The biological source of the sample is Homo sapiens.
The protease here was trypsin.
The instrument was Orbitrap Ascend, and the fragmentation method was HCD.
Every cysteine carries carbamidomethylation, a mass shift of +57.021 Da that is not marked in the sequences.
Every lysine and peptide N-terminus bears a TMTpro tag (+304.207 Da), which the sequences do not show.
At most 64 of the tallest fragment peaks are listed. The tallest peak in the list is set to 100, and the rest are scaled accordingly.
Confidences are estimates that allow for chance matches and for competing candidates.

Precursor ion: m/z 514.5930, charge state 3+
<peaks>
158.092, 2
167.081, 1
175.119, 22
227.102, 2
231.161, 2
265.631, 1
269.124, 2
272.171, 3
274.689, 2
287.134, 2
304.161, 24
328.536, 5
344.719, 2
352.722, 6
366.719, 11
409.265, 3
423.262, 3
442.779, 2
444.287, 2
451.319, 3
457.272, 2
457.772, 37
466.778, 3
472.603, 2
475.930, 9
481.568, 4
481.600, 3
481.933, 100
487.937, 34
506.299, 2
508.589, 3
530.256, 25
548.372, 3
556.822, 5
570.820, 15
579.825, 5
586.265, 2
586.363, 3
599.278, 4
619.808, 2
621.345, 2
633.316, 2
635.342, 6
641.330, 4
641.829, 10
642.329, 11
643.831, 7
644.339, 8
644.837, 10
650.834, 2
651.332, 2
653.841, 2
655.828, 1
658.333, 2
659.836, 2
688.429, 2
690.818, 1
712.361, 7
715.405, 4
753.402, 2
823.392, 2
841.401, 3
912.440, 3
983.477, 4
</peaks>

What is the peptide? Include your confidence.
RAAELS(ph)PEER [near certain]

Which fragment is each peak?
{"158.092": "y1-NH3", "175.119": "y1", "227.102": "PE internal", "231.161": "b1^2+", "265.631": "y4^2+", "287.134": "y2-NH3", "304.161": "y2", "366.719": "b4^2+", "423.262": "b5^2+", "457.772": "b6-H3PO4^2+", "481.933": "precursor-H3PO4^3+", "506.299": "b7-H3PO4^2+", "508.589": "precursor-H2O^3+", "530.256": "y4", "570.820": "b8-H3PO4^2+", "586.363": "b3-NH3", "599.278": "y5-H3PO4", "619.808": "b8^2+", "635.342": "b9-H3PO4^2+", "712.361": "y6-H3PO4", "715.405": "b4-NH3", "841.401": "y7-H3PO4", "912.440": "y8-H3PO4", "983.477": "y9-H3PO4"}

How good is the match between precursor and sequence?
We calculate m/z 514.5930, so the error is 0.0 ppm.

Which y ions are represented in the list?
y1, y2 and y4.

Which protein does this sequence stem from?
RNA-binding E3 ubiquitin-protein ligase MEX3C (MEX3C, Q5U5Q3), residues 83 to 92.